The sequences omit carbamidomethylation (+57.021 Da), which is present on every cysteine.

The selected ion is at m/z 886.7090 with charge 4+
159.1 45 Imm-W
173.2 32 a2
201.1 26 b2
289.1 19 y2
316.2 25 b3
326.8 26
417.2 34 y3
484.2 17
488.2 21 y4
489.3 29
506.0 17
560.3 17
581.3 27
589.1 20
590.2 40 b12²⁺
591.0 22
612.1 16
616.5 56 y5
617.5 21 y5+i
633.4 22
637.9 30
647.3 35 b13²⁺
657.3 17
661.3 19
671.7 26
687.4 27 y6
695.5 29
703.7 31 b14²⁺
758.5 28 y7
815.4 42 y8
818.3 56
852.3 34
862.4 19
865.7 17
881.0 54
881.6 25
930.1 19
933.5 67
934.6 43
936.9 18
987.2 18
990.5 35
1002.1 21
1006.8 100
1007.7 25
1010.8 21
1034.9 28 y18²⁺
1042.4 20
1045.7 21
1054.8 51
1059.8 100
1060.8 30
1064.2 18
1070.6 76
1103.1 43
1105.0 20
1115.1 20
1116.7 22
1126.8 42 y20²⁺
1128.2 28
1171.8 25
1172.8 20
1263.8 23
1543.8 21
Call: TVDPRPVAGTQGLIATTWHPTLETWGAAQAQNR
Estimated probability: 90%
Lower-ranked matches: nothing close
Chemical formula: C156H243N47O48
Theoretical neutral mass: 3542.8019 Da
Error: +1.4 ppm
Cleavages seen: 13 of 32
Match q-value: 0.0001

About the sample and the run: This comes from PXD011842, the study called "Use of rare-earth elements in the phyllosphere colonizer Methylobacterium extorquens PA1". The sample originates from Methylorubrum extorquens PA1. The study examines how rare-earth elements such as La3+ regulate methanol dehydrogenases and other proteins in the phyllosphere bacterium Methylobacterium extorquens PA1. Proteomes of bacteria recovered from Arabidopsis thaliana leaves (in planta) were compared with those of bacteria grown on plates, and La3+-regulated proteins were identified in defined media. The proteins underwent trypsin digestion. Acquisition: HCD on Orbitrap Fusion. Fragment m/z values are accurate only to about 0.5.